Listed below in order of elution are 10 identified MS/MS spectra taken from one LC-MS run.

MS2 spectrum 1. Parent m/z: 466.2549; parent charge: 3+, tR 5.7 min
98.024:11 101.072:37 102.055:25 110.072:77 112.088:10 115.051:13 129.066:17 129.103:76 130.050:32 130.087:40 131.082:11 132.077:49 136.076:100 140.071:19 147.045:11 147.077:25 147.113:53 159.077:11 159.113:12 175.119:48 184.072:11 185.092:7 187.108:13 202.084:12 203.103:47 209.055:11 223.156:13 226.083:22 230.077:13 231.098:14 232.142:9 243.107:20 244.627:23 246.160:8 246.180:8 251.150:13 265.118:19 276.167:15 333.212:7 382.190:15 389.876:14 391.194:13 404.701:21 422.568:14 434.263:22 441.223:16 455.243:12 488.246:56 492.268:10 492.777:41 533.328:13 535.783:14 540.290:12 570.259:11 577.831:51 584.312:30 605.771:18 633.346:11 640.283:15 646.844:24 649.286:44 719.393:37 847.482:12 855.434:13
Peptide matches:
* NQGIHKGEVTSVK (0.99)
Elemental formula: C59H101N19O20
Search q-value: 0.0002
From protein: Lipoprotein (MXAN_1243, Q1DCX1)
Order not fixed by the main ion series: N1-Q2, G3-I4, G7-E8
Assignments:
98.024 11 ?
101.072 37 Q immonium
102.055 25 E immonium
110.072 77 H immonium
112.088 10 ?
115.051 13 ?
129.066 17 ?
129.103 76 y1-H2O
130.050 32 ?
130.087 40 y1-NH3
131.082 11 ?
132.077 49 ?
136.076 100 ?
140.071 19 ?
147.045 11 ?
147.077 25 ?
147.113 53 y1
159.077 11 ?
159.113 12 ?
175.119 48 ?
184.072 11 ?
185.092 7 ?
187.108 13 ?
202.084 12 ?
203.103 47 ?
209.055 11 ?
223.156 13 ?
226.083 22 b2-NH3
230.077 13 ?
231.098 14 ?
232.142 9 ?
243.107 20 b2
244.627 23 ?
246.160 8 ?
246.180 8 y2
251.150 13 ?
265.118 19 ?
276.167 15 ?
333.212 7 y3
382.190 15 ?
389.876 14 ?
391.194 13 ?
404.701 21 ?
422.568 14 ?
434.263 22 y4
441.223 16 ?
455.243 12 ?
488.246 56 ?
492.268 10 ?
492.777 41 y9²⁺
533.328 13 y5
535.783 14 ?
540.290 12 ?
570.259 11 ?
577.831 51 y11²⁺
584.312 30 ?
605.771 18 ?
633.346 11 y12-NH3²⁺
640.283 15 ?
646.844 24 ?
649.286 44 ?
719.393 37 y7
847.482 12 y8
855.434 13 ?

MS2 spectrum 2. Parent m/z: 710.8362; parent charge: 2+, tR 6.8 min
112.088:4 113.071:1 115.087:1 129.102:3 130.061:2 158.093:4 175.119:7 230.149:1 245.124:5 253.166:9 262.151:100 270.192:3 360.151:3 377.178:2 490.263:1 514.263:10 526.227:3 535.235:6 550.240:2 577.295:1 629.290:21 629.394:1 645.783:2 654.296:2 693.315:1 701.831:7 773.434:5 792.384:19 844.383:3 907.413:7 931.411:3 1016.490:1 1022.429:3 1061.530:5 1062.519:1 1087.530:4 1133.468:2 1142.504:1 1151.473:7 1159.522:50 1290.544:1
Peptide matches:
* IREDDSQSLDSR (0.99)
Elemental formula: C55H93N19O25
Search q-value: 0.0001
From protein: histidine kinase (MXAN_0712, Q1DEE3)
Order not fixed by the main ion series: E3-D4, S6-Q7
Assignments:
112.088 4 R-NH3 immonium
113.071 1 ?
115.087 1 ?
129.102 3 ?
130.061 2 ?
158.093 4 y1-NH3
175.119 7 y1
230.149 1 ?
245.124 5 y2-NH3
253.166 9 b2-NH3
262.151 100 y2
270.192 3 b2
360.151 3 y3-NH3
377.178 2 y3
490.263 1 y4
514.263 10 b4
526.227 3 ?
535.235 6 ?
550.240 2 ?
577.295 1 y5
629.290 21 b5
629.394 1 ?
645.783 2 y11-NH3²⁺
654.296 2 y11²⁺
693.315 1 ?
701.831 7 parent-H2O²⁺
773.434 5 ?
792.384 19 y7
844.383 3 b7
907.413 7 y8
931.411 3 b8
1016.490 1 ?
1022.429 3 ?
1061.530 5 ?
1062.519 1 ?
1087.530 4 ?
1133.468 2 y10-H2O
1142.504 1 b10-NH3
1151.473 7 y10
1159.522 50 b10
1290.544 1 ?

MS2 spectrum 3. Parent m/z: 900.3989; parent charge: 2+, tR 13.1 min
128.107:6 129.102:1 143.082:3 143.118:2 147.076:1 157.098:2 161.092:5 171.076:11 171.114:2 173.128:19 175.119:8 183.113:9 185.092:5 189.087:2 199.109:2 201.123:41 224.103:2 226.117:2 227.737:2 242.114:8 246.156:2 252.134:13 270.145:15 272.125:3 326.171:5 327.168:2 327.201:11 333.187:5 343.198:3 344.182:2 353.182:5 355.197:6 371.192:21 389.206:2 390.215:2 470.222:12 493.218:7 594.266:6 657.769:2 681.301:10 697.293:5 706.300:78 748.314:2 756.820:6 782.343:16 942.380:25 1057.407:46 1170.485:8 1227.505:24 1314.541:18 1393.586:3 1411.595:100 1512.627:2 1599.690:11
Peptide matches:
* VTSTPSGIDC(+57.02)TSTC(+57.02)SAR (0.99)
Elemental formula: C69H118N22O30S2
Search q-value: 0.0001
From protein: WD domain G-beta repeat protein (MXAN_3792, Q1D5U9)
Order not fixed by the main ion series: V1-T2
Assignments:
128.107 6 ?
129.102 1 ?
143.082 3 ?
143.118 2 internal GI-CO
147.076 1 ?
157.098 2 internal PS-CO
161.092 5 internal TS-CO
171.076 11 internal TS-H2O
171.114 2 internal GI
173.128 19 a2
175.119 8 y1
183.113 9 b2-H2O
185.092 5 internal PS
189.087 2 internal TS
199.109 2 internal TP
201.123 41 b2
224.103 2 internal PSG-H2O
226.117 2 ?
227.737 2 ?
242.114 8 internal PSG
246.156 2 y2
252.134 13 ?
270.145 15 b3-H2O
272.125 3 ?
326.171 5 ?
327.168 2 ?
327.201 11 ?
333.187 5 y3
343.198 3 ?
344.182 2 ?
353.182 5 ?
355.197 6 internal PSGI
371.192 21 b4-H2O
389.206 2 b4
390.215 2 ?
470.222 12 internal PSGID
493.218 7 y4
594.266 6 y5
657.769 2 y12²⁺
681.301 10 y6
697.293 5 y13-H2O²⁺
706.300 78 y13²⁺
748.314 2 y14-NH3²⁺
756.820 6 y14²⁺
782.343 16 y7
942.380 25 y8
1057.407 46 y9
1170.485 8 y10
1227.505 24 y11
1314.541 18 y12
1393.586 3 y13-H2O
1411.595 100 y13
1512.627 2 y14
1599.690 11 y15

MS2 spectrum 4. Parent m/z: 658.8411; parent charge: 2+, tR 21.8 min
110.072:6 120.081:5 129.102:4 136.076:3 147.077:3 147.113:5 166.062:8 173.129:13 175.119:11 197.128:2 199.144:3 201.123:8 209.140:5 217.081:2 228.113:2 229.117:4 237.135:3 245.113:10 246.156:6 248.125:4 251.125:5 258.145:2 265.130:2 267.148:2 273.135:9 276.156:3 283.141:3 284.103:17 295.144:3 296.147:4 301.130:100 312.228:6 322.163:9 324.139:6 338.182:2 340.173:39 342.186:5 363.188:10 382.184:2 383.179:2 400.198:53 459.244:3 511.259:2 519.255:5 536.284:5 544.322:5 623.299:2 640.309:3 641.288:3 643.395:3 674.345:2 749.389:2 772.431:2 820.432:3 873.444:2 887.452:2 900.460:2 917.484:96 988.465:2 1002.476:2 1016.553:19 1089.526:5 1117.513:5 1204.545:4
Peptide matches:
* YHVPANVPYTR (0.99)
Elemental formula: C61H89N17O16
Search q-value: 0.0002
From protein: Peptidyl-dipeptidase A (MXAN_3581, Q1D6F2)
Order not fixed by the main ion series: Y1-H2, N6-V7, P8-T10
Assignments:
110.072 6 H immonium
120.081 5 ?
129.102 4 ?
136.076 3 Y immonium
147.077 3 ?
147.113 5 ?
166.062 8 ?
173.129 13 ?
175.119 11 y1
197.128 2 internal VP
199.144 3 ?
201.123 8 ?
209.140 5 internal HV-CO
217.081 2 ?
228.113 2 ?
229.117 4 ?
237.135 3 internal HV
245.113 10 ?
246.156 6 ?
248.125 4 ?
251.125 5 ?
258.145 2 ?
265.130 2 ?
267.148 2 ?
273.135 9 a2
276.156 3 ?
283.141 3 internal PAN
284.103 17 ?
295.144 3 ?
296.147 4 ?
301.130 100 b2
312.228 6 ?
322.163 9 ?
324.139 6 ?
338.182 2 ?
340.173 39 ?
342.186 5 ?
363.188 10 ?
382.184 2 b3-H2O
383.179 2 ?
400.198 53 b3
459.244 3 y8²⁺
511.259 2 ?
519.255 5 y4-NH3
536.284 5 y4
544.322 5 ?
623.299 2 ?
640.309 3 ?
641.288 3 ?
643.395 3 ?
674.345 2 ?
749.389 2 y6
772.431 2 ?
820.432 3 y7
873.444 2 ?
887.452 2 ?
900.460 2 y8-NH3
917.484 96 y8
988.465 2 ?
1002.476 2 ?
1016.553 19 y9
1089.526 5 ?
1117.513 5 ?
1204.545 4 ?

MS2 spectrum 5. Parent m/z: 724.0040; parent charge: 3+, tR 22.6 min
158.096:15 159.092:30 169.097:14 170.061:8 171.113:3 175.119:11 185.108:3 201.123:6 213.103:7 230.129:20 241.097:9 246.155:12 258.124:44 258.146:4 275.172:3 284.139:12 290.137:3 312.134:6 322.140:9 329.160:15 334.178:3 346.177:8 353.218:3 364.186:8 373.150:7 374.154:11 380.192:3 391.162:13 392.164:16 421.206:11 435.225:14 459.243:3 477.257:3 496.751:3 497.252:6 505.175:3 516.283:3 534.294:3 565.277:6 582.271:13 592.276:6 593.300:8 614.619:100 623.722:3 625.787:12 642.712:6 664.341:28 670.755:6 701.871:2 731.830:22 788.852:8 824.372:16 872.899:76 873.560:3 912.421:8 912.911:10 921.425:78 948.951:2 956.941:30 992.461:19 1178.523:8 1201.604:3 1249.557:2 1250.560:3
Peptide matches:
* WAAPPANPDEEGRDAPTGYR (0.99)
Elemental formula: C94H136N28O32
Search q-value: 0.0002
From protein: N-acetylmuramoyl-L-alanine amidase (MXAN_2814, Q1D8J2)
Order not fixed by the main ion series: P8-D9, G12-D14, P16-Y19
Assignments:
158.096 15 ?
159.092 30 W immonium
169.097 14 internal AP
170.061 8 ?
171.113 3 ?
175.119 11 y1
185.108 3 ?
201.123 6 ?
213.103 7 ?
230.129 20 a2
241.097 9 ?
246.155 12 ?
258.124 44 b2
258.146 4 ?
275.172 3 ?
284.139 12 ?
290.137 3 ?
312.134 6 ?
322.140 9 internal TGY
329.160 15 b3
334.178 3 ?
346.177 8 ?
353.218 3 ?
364.186 8 ?
373.150 7 ?
374.154 11 ?
380.192 3 internal PPAN
391.162 13 ?
392.164 16 ?
421.206 11 ?
435.225 14 ?
459.243 3 ?
477.257 3 ?
496.751 3 y9²⁺
497.252 6 ?
505.175 3 ?
516.283 3 ?
534.294 3 ?
565.277 6 ?
582.271 13 ?
592.276 6 internal PPANPD
593.300 8 y5
614.619 100 y17³⁺
623.722 3 ?
625.787 12 y11²⁺
642.712 6 ?
664.341 28 y6
670.755 6 ?
701.871 2 ?
731.830 22 y13²⁺
788.852 8 y14²⁺
824.372 16 y15²⁺
872.899 76 y16²⁺
873.560 3 ?
912.421 8 y17-H2O²⁺
912.911 10 y17-NH3²⁺
921.425 78 y17²⁺
948.951 2 ?
956.941 30 y18²⁺
992.461 19 y19²⁺
1178.523 8 b11
1201.604 3 ?
1249.557 2 ?
1250.560 3 ?

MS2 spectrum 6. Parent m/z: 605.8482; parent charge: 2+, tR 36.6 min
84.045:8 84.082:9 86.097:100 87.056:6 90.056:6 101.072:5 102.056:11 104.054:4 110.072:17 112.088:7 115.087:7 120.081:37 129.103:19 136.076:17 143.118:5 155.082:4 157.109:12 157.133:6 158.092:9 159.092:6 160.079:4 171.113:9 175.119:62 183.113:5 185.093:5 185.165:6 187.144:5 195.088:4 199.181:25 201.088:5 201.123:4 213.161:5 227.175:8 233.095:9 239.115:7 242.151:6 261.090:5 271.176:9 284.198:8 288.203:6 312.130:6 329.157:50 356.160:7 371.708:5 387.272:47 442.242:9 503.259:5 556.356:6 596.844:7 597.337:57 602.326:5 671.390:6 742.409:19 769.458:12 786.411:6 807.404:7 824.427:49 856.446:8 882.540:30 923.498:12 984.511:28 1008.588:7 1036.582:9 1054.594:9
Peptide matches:
* RGDLPLGDVLR (0.99)
Elemental formula: C52H91N17O16
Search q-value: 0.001
From protein: Aminopeptidase (MXAN_1197, Q1DD17)
Order not fixed by the main ion series: G2-D3, P5-D8
Assignments:
84.045 8 ?
84.082 9 ?
86.097 100 L/I immonium
87.056 6 ?
90.056 6 ?
101.072 5 ?
102.056 11 ?
104.054 4 ?
110.072 17 ?
112.088 7 R-NH3 immonium
115.087 7 ?
120.081 37 ?
129.103 19 ?
136.076 17 ?
143.118 5 internal LG-CO
155.082 4 ?
157.109 12 y1-H2O
157.133 6 ?
158.092 9 y1-NH3
159.092 6 ?
160.079 4 ?
171.113 9 internal LG
175.119 62 y1
183.113 5 ?
185.093 5 ?
185.165 6 internal VL-CO
187.144 5 ?
195.088 4 ?
199.181 25 ?
201.088 5 ?
201.123 4 ?
213.161 5 internal VL
227.175 8 ?
233.095 9 ?
239.115 7 ?
242.151 6 ?
261.090 5 ?
271.176 9 y2-NH3
284.198 8 ?
288.203 6 y2
312.130 6 b3-NH3
329.157 50 b3
356.160 7 ?
371.708 5 ?
387.272 47 y3
442.242 9 b4
503.259 5 ?
556.356 6 ?
596.844 7 parent-H2O²⁺
597.337 57 parent-NH3²⁺
602.326 5 ?
671.390 6 ?
742.409 19 ?
769.458 12 y7
786.411 6 ?
807.404 7 b8-NH3
824.427 49 b8
856.446 8 ?
882.540 30 y8
923.498 12 b9
984.511 28 ?
1008.588 7 a10
1036.582 9 b10
1054.594 9 y10

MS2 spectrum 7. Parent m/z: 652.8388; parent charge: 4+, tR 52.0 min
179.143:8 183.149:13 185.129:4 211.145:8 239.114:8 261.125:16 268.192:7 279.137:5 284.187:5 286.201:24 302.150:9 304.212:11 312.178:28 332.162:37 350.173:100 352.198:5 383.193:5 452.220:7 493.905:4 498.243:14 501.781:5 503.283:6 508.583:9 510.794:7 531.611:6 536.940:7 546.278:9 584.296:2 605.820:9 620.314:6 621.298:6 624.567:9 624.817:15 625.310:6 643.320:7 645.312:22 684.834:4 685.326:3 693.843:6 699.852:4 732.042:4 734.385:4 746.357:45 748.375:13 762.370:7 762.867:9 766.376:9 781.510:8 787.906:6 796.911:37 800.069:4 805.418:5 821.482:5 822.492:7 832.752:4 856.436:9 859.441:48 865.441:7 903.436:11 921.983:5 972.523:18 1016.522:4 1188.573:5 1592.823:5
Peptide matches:
* IPGFSTYIHPLGDTHLLTFGEHR (0.99)
Elemental formula: C121H178N32O33
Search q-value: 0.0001
From protein: Lipoprotein (MXAN_7023, Q1CWT7)
Order not fixed by the main ion series: G3-F4, S5-Y7, P10-D13, T14-H15, G20-E21, H22-R23
Assignments:
179.143 8 ?
183.149 13 a2
185.129 4 ?
211.145 8 b2
239.114 8 internal TH
261.125 16 ?
268.192 7 ?
279.137 5 ?
284.187 5 ?
286.201 24 ?
302.150 9 internal PGF
304.212 11 ?
312.178 28 y2
332.162 37 ?
350.173 100 ?
352.198 5 internal THL
383.193 5 internal PLGD
452.220 7 ?
493.905 4 ?
498.243 14 y4
501.781 5 ?
503.283 6 ?
508.583 9 ?
510.794 7 ?
531.611 6 y14³⁺
536.940 7 ?
546.278 9 b15³⁺
584.296 2 ?
605.820 9 y10²⁺
620.314 6 ?
621.298 6 internal PLGDTH
624.567 9 y22⁴⁺
624.817 15 y22⁴⁺ 13C
625.310 6 ?
643.320 7 ?
645.312 22 y5
684.834 4 ?
685.326 3 ?
693.843 6 ?
699.852 4 b13²⁺
732.042 4 y19³⁺
734.385 4 ?
746.357 45 y6
748.375 13 ?
762.370 7 ?
762.867 9 ?
766.376 9 b7
781.510 8 ?
787.906 6 y14-H2O²⁺
796.911 37 y14²⁺
800.069 4 y21³⁺
805.418 5 ?
821.482 5 ?
822.492 7 ?
832.752 4 ?
856.436 9 y15-H2O²⁺
859.441 48 y7
865.441 7 y15²⁺
903.436 11 ?
921.983 5 y16²⁺
972.523 18 y8
1016.522 4 b9
1188.573 5 ?
1592.823 5 y14

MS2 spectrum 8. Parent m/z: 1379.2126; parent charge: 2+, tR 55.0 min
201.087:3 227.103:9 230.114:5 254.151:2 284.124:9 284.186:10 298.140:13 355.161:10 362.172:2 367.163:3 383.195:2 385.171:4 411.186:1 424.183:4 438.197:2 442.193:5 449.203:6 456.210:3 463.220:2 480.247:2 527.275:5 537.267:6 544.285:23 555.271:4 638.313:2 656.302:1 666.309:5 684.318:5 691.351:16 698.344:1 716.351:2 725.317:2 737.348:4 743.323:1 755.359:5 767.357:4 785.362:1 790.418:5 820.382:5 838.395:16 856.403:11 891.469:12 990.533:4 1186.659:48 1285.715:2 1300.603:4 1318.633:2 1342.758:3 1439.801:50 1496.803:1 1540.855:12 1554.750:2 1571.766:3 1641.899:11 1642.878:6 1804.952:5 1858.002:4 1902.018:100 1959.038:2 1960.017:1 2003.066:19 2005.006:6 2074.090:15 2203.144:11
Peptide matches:
* GPEASIEATPYTTPGVPVVTVFPSGQR (0.99)
Elemental formula: C124H193N31O40
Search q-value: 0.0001
From protein: Fibronectin type III domain protein (MXAN_4796, Q1D315)
Order not fixed by the main ion series: G1-E3, P17-V18, P23-R27
Assignments:
201.087 3 internal EA
227.103 9 internal PE
230.114 5 ?
254.151 2 internal PGV
284.124 9 b3
284.186 10 ?
298.140 13 internal PEA
355.161 10 b4
362.172 2 internal TPY
367.163 3 ?
383.195 2 ?
385.171 4 internal PEAS
411.186 1 ?
424.183 4 b5-H2O
438.197 2 ?
442.193 5 b5
449.203 6 ?
456.210 3 ?
463.220 2 internal TPYT
480.247 2 ?
527.275 5 ?
537.267 6 b6-H2O
544.285 23 y5
555.271 4 b6
638.313 2 ?
656.302 1 ?
666.309 5 b7-H2O
684.318 5 b7
691.351 16 y6
698.344 1 ?
716.351 2 ?
725.317 2 ?
737.348 4 b8-H2O
743.323 1 ?
755.359 5 b8
767.357 4 ?
785.362 1 ?
790.418 5 y7
820.382 5 ?
838.395 16 b9-H2O
856.403 11 b9
891.469 12 y8
990.533 4 y9
1186.659 48 y11
1285.715 2 y12
1300.603 4 b13-H2O
1318.633 2 b13
1342.758 3 y13
1439.801 50 y14
1496.803 1 ?
1540.855 12 y15
1554.750 2 ?
1571.766 3 b16
1641.899 11 y16
1642.878 6 ?
1804.952 5 y17
1858.002 4 ?
1902.018 100 y18
1959.038 2 ?
1960.017 1 ?
2003.066 19 y19
2005.006 6 ?
2074.090 15 y20
2203.144 11 y21

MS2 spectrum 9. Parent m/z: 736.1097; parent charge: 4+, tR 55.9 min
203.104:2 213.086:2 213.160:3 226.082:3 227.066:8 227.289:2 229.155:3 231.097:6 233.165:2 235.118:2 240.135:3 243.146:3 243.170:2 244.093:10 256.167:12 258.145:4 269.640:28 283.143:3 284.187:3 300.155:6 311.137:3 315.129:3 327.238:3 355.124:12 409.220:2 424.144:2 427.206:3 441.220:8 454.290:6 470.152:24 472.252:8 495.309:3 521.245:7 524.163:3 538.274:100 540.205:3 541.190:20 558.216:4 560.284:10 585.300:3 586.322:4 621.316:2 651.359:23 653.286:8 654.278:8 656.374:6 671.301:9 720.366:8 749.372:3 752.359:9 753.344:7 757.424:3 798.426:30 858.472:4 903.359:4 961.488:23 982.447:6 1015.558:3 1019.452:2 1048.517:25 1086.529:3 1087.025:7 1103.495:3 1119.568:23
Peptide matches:
* QDQDALVTELNKYNNFSYFIPHER (0.90)
Elemental formula: C132H193N35O42
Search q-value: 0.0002
From protein: Pectinacetylesterase (MXAN_5485, Q1D145)
Order not fixed by the main ion series: Q1-D2, Q3-A5, T8-F16, H22-R24
Assignments:
203.104 2 internal TE-CO
213.086 2 internal TE-H2O
213.160 3 internal LV
226.082 3 b2-H2O
227.066 8 b2-NH3
227.289 2 ?
229.155 3 ?
231.097 6 internal TE
233.165 2 ?
235.118 2 internal PH
240.135 3 ?
243.146 3 internal NK
243.170 2 ?
244.093 10 b2
256.167 12 ?
258.145 4 ?
269.640 28 y4²⁺
283.143 3 internal YF-CO
284.187 3 ?
300.155 6 internal DAL
311.137 3 internal YF
315.129 3 internal QDA
327.238 3 ?
355.124 12 b3-NH3
409.220 2 ?
424.144 2 ?
427.206 3 ?
441.220 8 y3
454.290 6 ?
470.152 24 b4-NH3
472.252 8 ?
495.309 3 ?
521.245 7 y4-NH3
524.163 3 ?
538.274 100 y4
540.205 3 b5-H2O
541.190 20 b5-NH3
558.216 4 b5
560.284 10 ?
585.300 3 ?
586.322 4 ?
621.316 2 ?
651.359 23 y5
653.286 8 b6-H2O
654.278 8 b6-NH3
656.374 6 ?
671.301 9 b6
720.366 8 ?
749.372 3 ?
752.359 9 b7-H2O
753.344 7 b7-NH3
757.424 3 ?
798.426 30 y6
858.472 4 ?
903.359 4 ?
961.488 23 y7
982.447 6 b9-H2O
1015.558 3 ?
1019.452 2 ?
1048.517 25 y8
1086.529 3 y17²⁺
1087.025 7 y17²⁺ 13C
1103.495 3 ?
1119.568 23 ?

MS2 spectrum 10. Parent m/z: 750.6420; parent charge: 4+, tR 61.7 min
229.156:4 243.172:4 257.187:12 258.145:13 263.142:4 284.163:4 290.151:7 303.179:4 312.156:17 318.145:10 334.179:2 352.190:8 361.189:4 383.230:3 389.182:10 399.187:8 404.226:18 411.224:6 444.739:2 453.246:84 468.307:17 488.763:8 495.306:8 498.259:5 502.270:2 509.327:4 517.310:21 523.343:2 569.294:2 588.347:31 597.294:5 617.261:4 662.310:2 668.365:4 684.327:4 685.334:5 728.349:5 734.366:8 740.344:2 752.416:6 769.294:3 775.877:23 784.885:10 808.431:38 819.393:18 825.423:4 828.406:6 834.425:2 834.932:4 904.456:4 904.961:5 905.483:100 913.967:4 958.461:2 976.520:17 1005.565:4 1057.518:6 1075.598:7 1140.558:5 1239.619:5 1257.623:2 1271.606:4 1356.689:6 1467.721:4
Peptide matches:
* GISPVDVADLTAADHYVTVVAPGYALTQR (0.90)
Elemental formula: C134H211N35O43
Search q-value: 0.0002
From protein: PEGA domain-containing protein (MXAN_5743, Q1D0E3)
Order not fixed by the main ion series: G1-S3, P4-D6, A8-V19, G23-Y24, Q28-R29
Assignments:
229.156 4 ?
243.172 4 ?
257.187 12 ?
258.145 13 b3
263.142 4 ?
284.163 4 internal SPV
290.151 7 ?
303.179 4 y2
312.156 17 internal PVD
318.145 10 internal PGY
334.179 2 ?
352.190 8 ?
361.189 4 ?
383.230 3 ?
389.182 10 internal APGY
399.187 8 internal SPVD
404.226 18 y3
411.224 6 internal PVDV
444.739 2 y8-NH3²⁺
453.246 84 y8²⁺
468.307 17 ?
488.763 8 y9²⁺
495.306 8 ?
498.259 5 ?
502.270 2 internal PGYAL
509.327 4 ?
517.310 21 y4
523.343 2 ?
569.294 2 b6
588.347 31 y5
597.294 5 ?
617.261 4 ?
662.310 2 ?
668.365 4 b7
684.327 4 ?
685.334 5 ?
728.349 5 ?
734.366 8 ?
740.344 2 ?
752.416 6 ?
769.294 3 ?
775.877 23 ?
784.885 10 ?
808.431 38 y7
819.393 18 ?
825.423 4 ?
828.406 6 ?
834.425 2 ?
834.932 4 ?
904.456 4 b18-H2O²⁺
904.961 5 b18-H2O²⁺ 13C
905.483 100 y8
913.967 4 ?
958.461 2 ?
976.520 17 y9
1005.565 4 ?
1057.518 6 ?
1075.598 7 y10
1140.558 5 ?
1239.619 5 ?
1257.623 2 ?
1271.606 4 ?
1356.689 6 ?
1467.721 4 ?

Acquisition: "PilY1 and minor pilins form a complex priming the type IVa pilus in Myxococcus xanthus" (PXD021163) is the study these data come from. The sample material stems from Myxococcus xanthus DK 1622. Conditions of this sample: strain: DK1622 derivative. Enzymatic digestion was performed using trypsin. Spectra from Q Exactive.